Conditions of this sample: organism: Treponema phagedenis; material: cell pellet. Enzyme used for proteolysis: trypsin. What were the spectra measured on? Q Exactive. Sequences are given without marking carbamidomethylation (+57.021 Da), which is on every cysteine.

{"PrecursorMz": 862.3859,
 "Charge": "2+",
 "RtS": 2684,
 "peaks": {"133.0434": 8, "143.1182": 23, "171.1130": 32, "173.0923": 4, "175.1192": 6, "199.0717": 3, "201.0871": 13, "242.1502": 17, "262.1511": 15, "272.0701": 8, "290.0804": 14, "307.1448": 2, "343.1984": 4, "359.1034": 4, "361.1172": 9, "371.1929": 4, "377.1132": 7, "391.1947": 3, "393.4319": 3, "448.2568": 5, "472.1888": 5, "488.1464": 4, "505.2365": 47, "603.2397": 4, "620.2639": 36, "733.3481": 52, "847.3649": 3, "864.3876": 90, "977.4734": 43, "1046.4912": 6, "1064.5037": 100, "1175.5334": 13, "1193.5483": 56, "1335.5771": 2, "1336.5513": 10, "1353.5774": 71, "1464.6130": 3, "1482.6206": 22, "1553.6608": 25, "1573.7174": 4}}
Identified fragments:
m/z 175.1192: y1 +R
m/z 262.1511: y2 +S
m/z 391.1947: y3 +E
m/z 505.2365: y4 +N
m/z 620.2639: y5 +D
m/z 733.3481: y6 +L
m/z 864.3876: y7 +M
m/z 977.4734: y8 +L
m/z 1064.5037: y9 +S
m/z 1193.5483: y10 +E
m/z 1353.5774: y11 +C
m/z 1482.6206: y12 +E
m/z 1553.6608: y13 +A
m/z 171.1130: b2 +AV
m/z 242.1502: b3 +A
m/z 371.1929: b4 +E
m/z 603.2397: y5-NH3
m/z 847.3649: y7-NH3
m/z 1046.4912: y9-H2O
m/z 1175.5334: y10-H2O
m/z 1335.5771: y11-H2O
m/z 1336.5513: y11-NH3
m/z 1464.6130: y12-H2O
m/z 143.1182: a2
m/z 343.1984: a4
m/z 173.0923: int AE-CO
m/z 201.0871: int AE
m/z 272.0701: int EC-H2O
m/z 290.0804: int EC
m/z 359.1034: int CES-H2O
m/z 361.1172: int AEC
m/z 377.1132: int CES
m/z 133.0434: imm C(cam)
Match: AVAECESLMLDNESR [99%]
Mods: only the fixed ones; Formula: C68H114N20O28S2; Monoisotopic mass: 1722.7553 Da; Explained intensity: 97%; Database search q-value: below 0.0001; Measured neutral mass: 1722.757 Da; Stretches of unproven order: A1-V2